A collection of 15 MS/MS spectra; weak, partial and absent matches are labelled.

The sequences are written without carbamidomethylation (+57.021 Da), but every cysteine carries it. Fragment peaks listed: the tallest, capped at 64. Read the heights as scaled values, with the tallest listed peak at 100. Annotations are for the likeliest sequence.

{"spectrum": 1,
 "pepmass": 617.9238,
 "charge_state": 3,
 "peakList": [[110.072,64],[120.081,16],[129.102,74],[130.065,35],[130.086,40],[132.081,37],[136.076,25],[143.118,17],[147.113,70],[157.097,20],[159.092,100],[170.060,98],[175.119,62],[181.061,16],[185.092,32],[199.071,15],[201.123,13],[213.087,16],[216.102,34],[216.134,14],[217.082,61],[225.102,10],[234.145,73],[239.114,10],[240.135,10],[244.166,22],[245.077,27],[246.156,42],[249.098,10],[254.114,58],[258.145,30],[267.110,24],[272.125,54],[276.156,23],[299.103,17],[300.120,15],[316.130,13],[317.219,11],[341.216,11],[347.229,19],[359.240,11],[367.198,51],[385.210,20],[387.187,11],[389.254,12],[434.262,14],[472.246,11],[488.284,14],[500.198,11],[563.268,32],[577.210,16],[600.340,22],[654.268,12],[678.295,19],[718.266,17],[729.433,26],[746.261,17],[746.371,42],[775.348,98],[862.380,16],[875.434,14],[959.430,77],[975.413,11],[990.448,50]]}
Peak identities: [(110.072, "immonium H"), (129.102, "y1-H2O"), (130.086, "y1-NH3"), (136.076, "immonium Y"), (147.113, "y1"), (159.092, "immonium W"), (258.145, "y2-H2O"), (276.156, "y2"), (300.120, "internal SPD"), (316.130, "b2"), (387.187, "y3-H2O"), (500.198, "internal PDSAE"), (563.268, "y5"), (577.210, "internal EYM(ox)H"), (678.295, "y6"), (775.348, "y7"), (862.380, "y8"), (959.430, "y9")]
Plausible peptides:
#1 WEYM(ox)HEPSPDSAEEK as its M+1 isotope: fairly confident

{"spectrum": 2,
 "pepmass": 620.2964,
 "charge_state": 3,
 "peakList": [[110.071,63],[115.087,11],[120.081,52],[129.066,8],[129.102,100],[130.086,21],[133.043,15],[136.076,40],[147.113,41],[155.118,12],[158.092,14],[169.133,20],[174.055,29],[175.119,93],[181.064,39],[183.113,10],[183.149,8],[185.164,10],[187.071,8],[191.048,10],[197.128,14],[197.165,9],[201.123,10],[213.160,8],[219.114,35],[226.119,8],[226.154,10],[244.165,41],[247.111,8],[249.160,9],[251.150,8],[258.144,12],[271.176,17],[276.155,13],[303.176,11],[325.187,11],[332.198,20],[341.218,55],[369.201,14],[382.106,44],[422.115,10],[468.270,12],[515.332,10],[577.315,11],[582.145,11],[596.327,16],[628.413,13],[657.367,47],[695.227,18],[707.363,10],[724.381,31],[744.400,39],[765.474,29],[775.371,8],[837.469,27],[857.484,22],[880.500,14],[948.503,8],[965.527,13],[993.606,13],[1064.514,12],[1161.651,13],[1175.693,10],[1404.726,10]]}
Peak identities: [(110.071, "immonium H"), (133.043, "a1"), (158.092, "y1-NH3"), (175.119, "y1"), (325.187, "internal PVQ"), (341.218, "internal VQL"), (369.201, "y3"), (422.115, "b3"), (468.270, "y4"), (582.145, "b4"), (596.327, "y5"), (695.227, "b5"), (707.363, "y6-NH3"), (724.381, "y6"), (837.469, "y7"), (948.503, "y8-NH3"), (965.527, "y8"), (1161.651, "y10")]
Plausible peptides:
#1 CNM(ox)CLPVQLQQVGHR as its M+3 isotope: confident

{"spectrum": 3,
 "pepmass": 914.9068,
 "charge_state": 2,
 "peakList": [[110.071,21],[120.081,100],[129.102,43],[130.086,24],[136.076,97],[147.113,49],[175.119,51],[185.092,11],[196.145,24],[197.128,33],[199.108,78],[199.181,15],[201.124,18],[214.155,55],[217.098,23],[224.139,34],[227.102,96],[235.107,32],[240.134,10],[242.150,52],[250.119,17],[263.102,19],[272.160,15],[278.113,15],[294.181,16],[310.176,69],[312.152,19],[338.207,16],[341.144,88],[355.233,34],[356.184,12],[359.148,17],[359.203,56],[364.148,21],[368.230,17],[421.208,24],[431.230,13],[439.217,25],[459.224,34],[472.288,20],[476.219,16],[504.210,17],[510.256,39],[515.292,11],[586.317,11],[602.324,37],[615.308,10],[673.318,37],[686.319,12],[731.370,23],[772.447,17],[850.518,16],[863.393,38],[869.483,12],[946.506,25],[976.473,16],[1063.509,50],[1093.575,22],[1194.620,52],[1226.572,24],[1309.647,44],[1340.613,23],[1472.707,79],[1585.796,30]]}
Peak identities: [(120.081, "immonium F"), (129.102, "y1-H2O"), (130.086, "y1-NH3"), (136.076, "immonium Y"), (147.113, "y1"), (235.107, "a2"), (263.102, "b2"), (310.176, "y2"), (341.144, "internal PEN"), (364.148, "internal YAE"), (421.208, "y3-H2O"), (439.217, "y3"), (504.210, "internal PENY"), (510.256, "y4"), (673.318, "y5"), (863.393, "y6"), (976.473, "y7"), (1063.509, "y8"), (1226.572, "y9"), (1340.613, "y10")]
Plausible peptides:
#1 FDPENYSIW(kyn)YAEYK: fairly confident

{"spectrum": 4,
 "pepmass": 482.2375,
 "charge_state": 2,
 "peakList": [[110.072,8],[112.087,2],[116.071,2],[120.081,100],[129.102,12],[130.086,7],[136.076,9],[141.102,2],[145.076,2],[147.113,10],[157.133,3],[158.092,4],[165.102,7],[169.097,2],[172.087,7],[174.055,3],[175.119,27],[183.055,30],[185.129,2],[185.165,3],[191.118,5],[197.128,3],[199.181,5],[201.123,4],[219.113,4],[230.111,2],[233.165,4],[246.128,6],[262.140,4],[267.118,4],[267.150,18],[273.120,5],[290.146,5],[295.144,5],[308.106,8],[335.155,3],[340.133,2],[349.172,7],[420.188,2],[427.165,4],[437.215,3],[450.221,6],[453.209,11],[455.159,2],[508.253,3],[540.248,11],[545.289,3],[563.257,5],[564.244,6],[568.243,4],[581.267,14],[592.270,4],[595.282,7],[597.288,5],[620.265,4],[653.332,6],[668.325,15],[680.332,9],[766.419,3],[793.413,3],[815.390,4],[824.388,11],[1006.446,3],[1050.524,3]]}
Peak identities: [(120.081, "immonium F"), (129.102, "y1-H2O"), (130.086, "y1-NH3"), (147.113, "y1"), (262.140, "y2"), (267.150, "a2"), (290.146, "y5-H2O^2+"), (295.144, "b2"), (349.172, "y3"), (450.221, "y4"), (597.288, "y5"), (668.325, "y6"), (815.390, "y7")]
Plausible peptides:
#1 FFAFTSDK as its M+1 isotope: confident

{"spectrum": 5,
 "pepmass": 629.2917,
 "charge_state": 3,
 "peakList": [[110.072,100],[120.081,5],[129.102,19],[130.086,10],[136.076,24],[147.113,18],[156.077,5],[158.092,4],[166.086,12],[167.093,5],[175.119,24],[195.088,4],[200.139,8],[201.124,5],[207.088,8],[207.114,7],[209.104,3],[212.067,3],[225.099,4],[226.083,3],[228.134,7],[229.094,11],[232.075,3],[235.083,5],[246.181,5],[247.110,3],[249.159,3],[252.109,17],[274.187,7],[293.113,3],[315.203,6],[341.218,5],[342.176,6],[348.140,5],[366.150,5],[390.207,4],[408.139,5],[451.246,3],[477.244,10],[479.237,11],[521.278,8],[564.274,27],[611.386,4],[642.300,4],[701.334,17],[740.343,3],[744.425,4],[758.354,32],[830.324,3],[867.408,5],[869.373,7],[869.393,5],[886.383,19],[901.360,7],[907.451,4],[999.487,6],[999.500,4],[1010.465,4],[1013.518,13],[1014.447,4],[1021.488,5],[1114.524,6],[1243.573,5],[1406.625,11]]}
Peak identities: [(110.072, "immonium H"), (136.076, "immonium Y"), (158.092, "y1-NH3"), (167.093, "internal GH-CO"), (175.119, "y1"), (195.088, "internal GH"), (200.139, "internal NI-CO"), (207.088, "internal HS-H2O"), (225.099, "internal HS"), (228.134, "internal NI"), (229.094, "internal NN"), (235.083, "b2-NH3"), (252.109, "b2"), (293.113, "internal YE"), (342.176, "internal NNI"), (348.140, "b3-H2O"), (366.150, "b3"), (390.207, "y4"), (408.139, "internal YED"), (477.244, "y5"), (479.237, "b4"), (564.274, "y6"), (642.300, "b5"), (701.334, "y7"), (740.343, "y8-H2O"), (758.354, "y8"), (869.393, "y9-NH3"), (999.500, "y10"), (1114.524, "y11"), (1243.573, "y12"), (1406.625, "y13")]
Plausible peptides:
#1 HNNIYEDLQGHSSGSAR as its M+1 isotope: confident

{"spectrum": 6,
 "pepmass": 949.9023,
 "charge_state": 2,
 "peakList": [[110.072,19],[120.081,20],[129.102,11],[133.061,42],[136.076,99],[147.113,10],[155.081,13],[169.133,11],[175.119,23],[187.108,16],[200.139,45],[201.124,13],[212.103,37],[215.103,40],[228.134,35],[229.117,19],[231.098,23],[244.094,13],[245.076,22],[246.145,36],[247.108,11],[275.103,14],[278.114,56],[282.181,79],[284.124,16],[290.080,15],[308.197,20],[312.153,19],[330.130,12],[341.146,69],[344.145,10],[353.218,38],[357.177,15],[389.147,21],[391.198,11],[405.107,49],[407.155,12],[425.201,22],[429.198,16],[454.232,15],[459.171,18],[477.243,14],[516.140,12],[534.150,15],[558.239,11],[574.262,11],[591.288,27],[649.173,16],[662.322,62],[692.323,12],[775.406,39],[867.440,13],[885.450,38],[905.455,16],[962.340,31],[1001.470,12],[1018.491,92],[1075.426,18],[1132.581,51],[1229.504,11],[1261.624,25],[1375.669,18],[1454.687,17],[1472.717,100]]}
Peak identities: [(133.061, "y1"), (136.076, "immonium Y"), (187.108, "a2"), (215.103, "b2"), (228.134, "y2-H2O"), (229.117, "y2-NH3"), (246.145, "y2"), (429.198, "b4"), (558.239, "b5"), (962.340, "b8"), (1075.426, "b9"), (1229.504, "b11-H2O")]
Plausible peptides:
#1 VDVDECEDIATEYNIN: fairly confident

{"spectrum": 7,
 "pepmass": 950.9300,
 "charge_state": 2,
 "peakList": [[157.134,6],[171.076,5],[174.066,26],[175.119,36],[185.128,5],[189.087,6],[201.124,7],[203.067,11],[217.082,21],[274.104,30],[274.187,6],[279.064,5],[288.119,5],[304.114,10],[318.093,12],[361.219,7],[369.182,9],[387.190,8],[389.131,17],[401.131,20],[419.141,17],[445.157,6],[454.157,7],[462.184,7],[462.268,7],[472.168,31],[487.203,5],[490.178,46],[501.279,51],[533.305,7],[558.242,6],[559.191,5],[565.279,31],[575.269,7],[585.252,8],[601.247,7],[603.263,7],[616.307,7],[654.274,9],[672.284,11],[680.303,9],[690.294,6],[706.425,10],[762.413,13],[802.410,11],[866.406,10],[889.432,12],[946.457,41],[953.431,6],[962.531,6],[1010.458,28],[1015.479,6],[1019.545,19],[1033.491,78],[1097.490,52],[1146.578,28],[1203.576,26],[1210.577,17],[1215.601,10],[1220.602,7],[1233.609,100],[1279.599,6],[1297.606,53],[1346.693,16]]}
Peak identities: [(157.134, "internal AI-CO"), (175.119, "y1"), (185.128, "internal AI"), (189.087, "a2"), (201.124, "internal IS"), (203.067, "internal DS"), (217.082, "b2"), (274.104, "internal SDA"), (274.187, "y2"), (304.114, "b3"), (318.093, "internal DSD"), (361.219, "y3"), (387.190, "internal SDAI"), (389.131, "internal DSDA"), (401.131, "b4-H2O"), (419.141, "b4"), (462.184, "a5"), (472.168, "b5-H2O"), (490.178, "b5"), (501.279, "y5-CH4SO"), (565.279, "y5"), (575.269, "a6"), (585.252, "b6-H2O"), (603.263, "b6"), (616.307, "y6-CH4SO"), (672.284, "b7-H2O"), (680.303, "y6"), (690.294, "b7"), (802.410, "y8-CH4SO"), (866.406, "y8"), (889.432, "y9-CH4SO"), (946.457, "y10-CH4SO"), (953.431, "y9"), (1010.458, "y10"), (1033.491, "y11-CH4SO"), (1097.490, "y11"), (1146.578, "y12-CH4SO"), (1210.577, "y12"), (1233.609, "y13-CH4SO"), (1279.599, "y13-H2O"), (1297.606, "y13"), (1346.693, "y14-CH4SO")]
Plausible peptides:
#1 TDSDAISLSGSSVDGM(ox)SVR as its M+1 isotope: fairly confident

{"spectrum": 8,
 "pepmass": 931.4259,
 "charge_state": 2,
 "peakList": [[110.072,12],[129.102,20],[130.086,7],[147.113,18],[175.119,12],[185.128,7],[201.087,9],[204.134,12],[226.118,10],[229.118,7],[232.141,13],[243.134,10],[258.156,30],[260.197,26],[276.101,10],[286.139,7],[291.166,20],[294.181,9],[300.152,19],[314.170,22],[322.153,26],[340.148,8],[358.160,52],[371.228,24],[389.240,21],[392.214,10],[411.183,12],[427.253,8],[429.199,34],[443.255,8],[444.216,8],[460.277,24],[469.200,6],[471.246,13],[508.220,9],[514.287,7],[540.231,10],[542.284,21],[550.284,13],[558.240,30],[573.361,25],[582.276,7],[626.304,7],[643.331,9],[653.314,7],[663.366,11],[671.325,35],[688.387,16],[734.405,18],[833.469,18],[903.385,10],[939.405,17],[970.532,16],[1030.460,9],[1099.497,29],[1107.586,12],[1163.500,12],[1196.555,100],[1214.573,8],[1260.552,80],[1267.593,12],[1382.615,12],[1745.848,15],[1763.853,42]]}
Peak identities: [(175.119, "y1"), (226.118, "b3-H2O"), (258.156, "y2-CH4SO"), (322.153, "y2"), (508.220, "y4"), (903.385, "y8-CH4SO"), (1099.497, "y10-CH4SO"), (1163.500, "y10"), (1196.555, "y11-CH4SO"), (1260.552, "y11"), (1267.593, "y12-CH4SO"), (1382.615, "y13-CH4SO")]
Plausible peptides:
#1 GSVGLDAPPVEQSDADM(ox)R as its M+2 isotope: leaning
#2 IDEIVEDSESDEKEPK: doubtful
Different peptides fit this precursor.

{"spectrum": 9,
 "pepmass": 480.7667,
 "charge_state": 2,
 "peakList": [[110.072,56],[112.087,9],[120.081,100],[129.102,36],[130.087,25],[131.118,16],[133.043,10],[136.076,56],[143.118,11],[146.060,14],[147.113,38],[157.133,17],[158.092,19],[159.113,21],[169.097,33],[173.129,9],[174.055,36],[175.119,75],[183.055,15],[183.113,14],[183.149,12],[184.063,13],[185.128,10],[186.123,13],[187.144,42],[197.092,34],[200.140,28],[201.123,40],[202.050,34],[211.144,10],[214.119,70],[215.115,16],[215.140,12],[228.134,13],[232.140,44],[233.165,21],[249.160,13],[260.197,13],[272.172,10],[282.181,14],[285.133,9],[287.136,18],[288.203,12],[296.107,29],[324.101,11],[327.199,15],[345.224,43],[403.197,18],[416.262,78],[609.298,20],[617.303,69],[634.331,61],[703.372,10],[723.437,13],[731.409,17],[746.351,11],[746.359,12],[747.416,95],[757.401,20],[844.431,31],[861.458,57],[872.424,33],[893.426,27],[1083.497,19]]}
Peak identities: [(112.087, "immonium R-NH3"), (158.092, "y1-NH3"), (175.119, "y1"), (186.123, "a2"), (197.092, "b2-NH3"), (214.119, "b2"), (215.115, "y2-NH3"), (232.140, "y2"), (327.199, "b3"), (345.224, "y3"), (403.197, "internal LW(diox)A"), (416.262, "y4"), (617.303, "y5-NH3"), (634.331, "y5"), (747.416, "y6"), (844.431, "y7-NH3"), (861.458, "y7")]
Plausible peptides:
#1 VNLW(diox)AIGR: fairly confident

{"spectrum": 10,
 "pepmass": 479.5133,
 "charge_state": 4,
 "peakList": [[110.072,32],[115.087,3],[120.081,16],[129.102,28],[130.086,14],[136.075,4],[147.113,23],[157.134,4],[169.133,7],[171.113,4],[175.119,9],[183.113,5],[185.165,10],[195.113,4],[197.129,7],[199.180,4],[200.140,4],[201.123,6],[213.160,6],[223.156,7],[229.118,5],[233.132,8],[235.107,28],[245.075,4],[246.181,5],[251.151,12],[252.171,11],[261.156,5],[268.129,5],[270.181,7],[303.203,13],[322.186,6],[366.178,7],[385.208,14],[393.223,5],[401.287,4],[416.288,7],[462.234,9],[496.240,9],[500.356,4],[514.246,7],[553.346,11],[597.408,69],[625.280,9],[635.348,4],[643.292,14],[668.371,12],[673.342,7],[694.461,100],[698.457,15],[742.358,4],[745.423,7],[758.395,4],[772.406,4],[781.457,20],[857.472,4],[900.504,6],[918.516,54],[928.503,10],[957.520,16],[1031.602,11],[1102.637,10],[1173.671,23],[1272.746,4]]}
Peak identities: [(110.072, "immonium H"), (129.102, "a1"), (130.086, "y1-NH3"), (147.113, "y1"), (171.113, "internal VA"), (201.123, "internal LD-CO"), (223.156, "internal LH-CO"), (229.118, "internal LD"), (245.075, "internal DE"), (246.181, "y2"), (251.151, "internal LH"), (252.171, "b2-H2O"), (261.156, "y7^3+"), (270.181, "b2"), (303.203, "y3"), (322.186, "internal ALH"), (366.178, "internal HLD"), (385.208, "b3"), (393.223, "internal AALH"), (416.288, "y4"), (496.240, "b4-H2O"), (514.246, "b4"), (553.346, "y5"), (625.280, "b5-H2O"), (643.292, "b5"), (668.371, "y6"), (673.342, "b12-NH3^2+"), (742.358, "b6"), (781.457, "y7"), (900.504, "y8-H2O"), (918.516, "y8"), (1031.602, "y9"), (1102.637, "y10"), (1173.671, "y11"), (1272.746, "y12")]
Plausible peptides:
#1 (fo)-KLDEEVAALHLDHLGVK: fairly confident

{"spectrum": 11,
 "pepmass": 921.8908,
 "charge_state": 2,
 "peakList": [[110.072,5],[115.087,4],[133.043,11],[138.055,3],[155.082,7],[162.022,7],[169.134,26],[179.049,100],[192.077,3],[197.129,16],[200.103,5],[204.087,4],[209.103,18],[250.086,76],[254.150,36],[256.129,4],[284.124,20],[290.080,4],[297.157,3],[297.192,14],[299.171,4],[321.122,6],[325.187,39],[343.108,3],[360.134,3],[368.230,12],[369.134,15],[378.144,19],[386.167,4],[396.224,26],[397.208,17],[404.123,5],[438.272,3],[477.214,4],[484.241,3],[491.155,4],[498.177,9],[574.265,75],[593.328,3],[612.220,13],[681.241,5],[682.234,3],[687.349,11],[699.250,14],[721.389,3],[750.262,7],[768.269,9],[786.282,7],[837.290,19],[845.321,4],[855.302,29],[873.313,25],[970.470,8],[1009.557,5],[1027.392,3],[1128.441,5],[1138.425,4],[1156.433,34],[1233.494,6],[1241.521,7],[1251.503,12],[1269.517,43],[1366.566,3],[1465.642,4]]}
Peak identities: [(110.072, "immonium H"), (133.043, "immonium C(cam)"), (155.082, "internal PG"), (169.134, "internal PV-CO"), (179.049, "y1"), (197.129, "internal PV"), (200.103, "internal GAA"), (209.103, "b2"), (250.086, "y2"), (254.150, "internal PVG"), (284.124, "internal PGE"), (290.080, "internal CE"), (299.171, "internal VGAA"), (321.122, "y3"), (325.187, "internal PVGA"), (360.134, "y4-H2O"), (369.134, "b3"), (378.144, "y4"), (396.224, "internal PVGAA"), (397.208, "internal PGEL"), (404.123, "internal CEN"), (477.214, "y5"), (491.155, "internal CENS"), (498.177, "b4"), (574.265, "y6"), (593.328, "internal PGELPV"), (612.220, "b5"), (681.241, "b6-H2O"), (687.349, "y7"), (699.250, "b6"), (768.269, "b7-H2O"), (786.282, "b7"), (845.321, "a8"), (855.302, "b8-H2O"), (873.313, "b8"), (970.470, "y10"), (1027.392, "b10"), (1128.441, "a11"), (1138.425, "b11-H2O"), (1156.433, "b11"), (1241.521, "a12"), (1251.503, "b12-H2O"), (1269.517, "b12"), (1366.566, "b13"), (1465.642, "b14")]
Plausible peptides:
#1 AHCENSSSPGELPVGAAC: confident

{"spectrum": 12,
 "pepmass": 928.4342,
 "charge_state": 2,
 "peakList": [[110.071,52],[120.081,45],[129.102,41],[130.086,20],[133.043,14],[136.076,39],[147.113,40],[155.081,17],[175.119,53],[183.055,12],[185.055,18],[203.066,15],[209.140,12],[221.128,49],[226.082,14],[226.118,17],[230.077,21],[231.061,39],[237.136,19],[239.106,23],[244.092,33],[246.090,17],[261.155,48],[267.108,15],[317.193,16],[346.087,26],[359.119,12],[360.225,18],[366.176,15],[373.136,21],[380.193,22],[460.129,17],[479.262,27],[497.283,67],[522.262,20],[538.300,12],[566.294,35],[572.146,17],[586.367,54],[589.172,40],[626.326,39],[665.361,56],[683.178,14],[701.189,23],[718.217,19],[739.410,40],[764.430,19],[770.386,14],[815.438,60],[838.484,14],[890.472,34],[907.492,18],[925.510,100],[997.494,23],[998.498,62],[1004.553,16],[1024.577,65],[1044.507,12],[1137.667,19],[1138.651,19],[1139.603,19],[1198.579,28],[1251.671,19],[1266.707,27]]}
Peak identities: [(110.071, "immonium H"), (129.102, "y1-H2O"), (130.086, "y1-NH3"), (147.113, "y1"), (203.066, "a2"), (209.140, "internal HV-CO"), (226.082, "internal NE-H2O"), (230.077, "internal DN"), (231.061, "b2"), (237.136, "internal HV"), (244.092, "internal NE"), (261.155, "y2"), (267.108, "internal EH"), (346.087, "b3"), (359.119, "internal DNE"), (360.225, "y3"), (366.176, "internal EHV"), (373.136, "internal NEE"), (380.193, "internal IEH"), (460.129, "b4"), (479.262, "internal VIEH"), (497.283, "y4"), (572.146, "b5-NH3"), (589.172, "b5"), (626.326, "y5"), (701.189, "b6-NH3"), (718.217, "b6"), (739.410, "y6"), (838.484, "y7"), (907.492, "y8-H2O"), (925.510, "y8"), (1024.577, "y9"), (1137.667, "y10"), (1266.707, "y11")]
Plausible peptides:
#1 DDDNEELVSVIEHVNK as its M+1 isotope: fairly confident

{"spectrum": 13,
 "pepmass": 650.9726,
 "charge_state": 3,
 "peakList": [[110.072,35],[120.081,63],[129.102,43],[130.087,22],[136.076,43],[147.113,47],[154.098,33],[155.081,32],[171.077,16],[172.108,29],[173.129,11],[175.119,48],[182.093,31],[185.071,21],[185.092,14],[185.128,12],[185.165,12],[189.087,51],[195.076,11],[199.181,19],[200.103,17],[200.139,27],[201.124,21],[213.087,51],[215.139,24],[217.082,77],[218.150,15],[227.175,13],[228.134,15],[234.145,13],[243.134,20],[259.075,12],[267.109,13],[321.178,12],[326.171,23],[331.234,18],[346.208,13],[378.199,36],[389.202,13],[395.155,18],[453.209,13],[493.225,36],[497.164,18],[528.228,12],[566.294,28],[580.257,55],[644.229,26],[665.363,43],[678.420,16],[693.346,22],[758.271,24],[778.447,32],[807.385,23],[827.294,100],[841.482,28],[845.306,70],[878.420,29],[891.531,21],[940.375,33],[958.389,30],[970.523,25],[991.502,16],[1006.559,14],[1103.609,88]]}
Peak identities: [(110.072, "immonium H"), (120.081, "immonium F"), (129.102, "y1-H2O"), (130.087, "y1-NH3"), (147.113, "y1"), (234.145, "y2"), (267.109, "b2"), (321.178, "y3"), (378.199, "y4"), (493.225, "y5"), (497.164, "b4"), (580.257, "y6"), (644.229, "b5"), (693.346, "y7"), (758.271, "b6"), (807.385, "y8"), (827.294, "b7-H2O"), (845.306, "b7"), (878.420, "y9"), (940.375, "b8-H2O"), (958.389, "b8"), (991.502, "y10")]
Plausible peptides:
#1 HEDDFNSLLANLSN(deam)GSSK as its M+2 isotope: fairly confident

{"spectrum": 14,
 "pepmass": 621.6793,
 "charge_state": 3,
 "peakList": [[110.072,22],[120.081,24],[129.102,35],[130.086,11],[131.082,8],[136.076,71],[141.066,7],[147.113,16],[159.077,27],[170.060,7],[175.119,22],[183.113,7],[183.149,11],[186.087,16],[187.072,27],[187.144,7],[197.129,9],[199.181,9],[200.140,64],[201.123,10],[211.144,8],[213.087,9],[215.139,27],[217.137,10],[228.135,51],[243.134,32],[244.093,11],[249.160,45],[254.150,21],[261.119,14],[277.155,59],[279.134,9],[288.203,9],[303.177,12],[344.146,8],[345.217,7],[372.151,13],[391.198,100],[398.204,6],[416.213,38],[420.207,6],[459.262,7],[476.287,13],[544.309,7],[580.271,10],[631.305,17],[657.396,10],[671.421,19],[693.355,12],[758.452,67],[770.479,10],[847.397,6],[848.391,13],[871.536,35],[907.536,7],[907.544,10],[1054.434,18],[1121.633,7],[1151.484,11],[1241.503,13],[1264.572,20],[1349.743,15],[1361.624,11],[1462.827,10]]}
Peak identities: [(110.072, "immonium H"), (129.102, "y1-H2O"), (130.086, "y1-NH3"), (131.082, "a2"), (141.066, "b2-H2O"), (147.113, "y1"), (159.077, "b2"), (254.150, "b3-H2O"), (398.204, "y4-H2O"), (416.213, "y4"), (544.309, "y5"), (657.396, "y6"), (770.479, "y7"), (907.536, "y8"), (1121.633, "y10"), (1349.743, "y12"), (1462.827, "y13")]
Plausible peptides:
#1 GTIEIIN(deam)DVHILKPGDK: fairly confident

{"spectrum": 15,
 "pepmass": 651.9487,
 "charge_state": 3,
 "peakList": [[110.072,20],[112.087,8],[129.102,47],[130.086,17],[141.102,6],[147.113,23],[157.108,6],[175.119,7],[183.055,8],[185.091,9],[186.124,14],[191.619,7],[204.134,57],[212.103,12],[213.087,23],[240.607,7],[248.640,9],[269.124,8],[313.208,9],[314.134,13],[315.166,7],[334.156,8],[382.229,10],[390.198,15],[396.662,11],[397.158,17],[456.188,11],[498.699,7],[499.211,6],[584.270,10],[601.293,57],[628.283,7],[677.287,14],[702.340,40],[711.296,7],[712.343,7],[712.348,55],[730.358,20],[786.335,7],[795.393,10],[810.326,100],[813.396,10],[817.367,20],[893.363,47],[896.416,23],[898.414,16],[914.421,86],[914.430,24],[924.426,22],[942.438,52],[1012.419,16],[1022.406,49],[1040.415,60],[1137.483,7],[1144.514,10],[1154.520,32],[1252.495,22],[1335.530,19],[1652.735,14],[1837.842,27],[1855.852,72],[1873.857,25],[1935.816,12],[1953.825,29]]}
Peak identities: none
Plausible peptides: not identified

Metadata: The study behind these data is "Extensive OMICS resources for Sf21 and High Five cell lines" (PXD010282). The study's record names Spodoptera frugiperda and Trichoplusia ni. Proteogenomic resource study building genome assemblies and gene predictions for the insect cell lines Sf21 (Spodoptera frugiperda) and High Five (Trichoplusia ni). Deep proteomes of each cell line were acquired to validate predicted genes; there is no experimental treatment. Protease for the digest: trypsin. Where isotope peaks gave a fragment's charge, it was converted to its singly charged m/z.